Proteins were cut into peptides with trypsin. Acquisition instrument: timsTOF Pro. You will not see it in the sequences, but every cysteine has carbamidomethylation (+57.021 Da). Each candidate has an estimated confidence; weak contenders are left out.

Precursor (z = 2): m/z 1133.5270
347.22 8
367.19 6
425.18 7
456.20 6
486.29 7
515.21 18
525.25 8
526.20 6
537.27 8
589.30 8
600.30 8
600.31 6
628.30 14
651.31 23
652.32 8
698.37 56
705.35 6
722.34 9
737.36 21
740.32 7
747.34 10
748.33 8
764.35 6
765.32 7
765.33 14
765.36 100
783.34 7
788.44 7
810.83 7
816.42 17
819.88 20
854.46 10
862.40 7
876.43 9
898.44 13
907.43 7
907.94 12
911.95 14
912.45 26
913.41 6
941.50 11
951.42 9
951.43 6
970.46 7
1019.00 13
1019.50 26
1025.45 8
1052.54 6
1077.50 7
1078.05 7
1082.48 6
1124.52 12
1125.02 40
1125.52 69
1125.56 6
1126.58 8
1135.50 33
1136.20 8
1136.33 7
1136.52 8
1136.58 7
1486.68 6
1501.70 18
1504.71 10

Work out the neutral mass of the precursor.
Take the m/z, subtract 1.00728, multiply what remains by 2, and you get 2265.039 Da.

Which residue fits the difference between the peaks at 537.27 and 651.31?
They sit 114.04 apart, and that matches asparagine (N) (residue mass 114.04).

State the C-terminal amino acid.
K = lysine.

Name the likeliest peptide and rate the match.
NDVDAIHPGYGFLSENGDFAK (confidence 99%)

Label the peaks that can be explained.
515.21 b5
537.27 y5
600.30 a6
628.30 b6
651.31 y6
737.36 a7
747.34 b7-H2O
748.33 b7-NH3
765.36 b7
819.88 y15(2+)
862.40 b8
876.43 y16(2+)
911.95 y17(2+)
912.45 y17(2+) M+1
951.42 b18(2+)
1019.00 y19(2+)
1019.50 y19(2+) M+1
1082.48 b10
1124.52 p-H2O(2+)
1125.02 p-NH3(2+)
1125.52 p-NH3(2+) M+1
1486.68 b14
1501.70 y14

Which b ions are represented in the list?
b5, b6, b7, b8, b10, b14 and b18.

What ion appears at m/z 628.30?
That peak, m/z 628.30, is b6: the first 6 residues (NDVDAI), charge 1+.

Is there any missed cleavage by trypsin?
No missed cleavages.

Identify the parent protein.
pyruvate carboxylase (EDS130_LOCUS30276, A0A815D923, Adineta ricciae), residues 960 to 980 (shared; other genes: 17).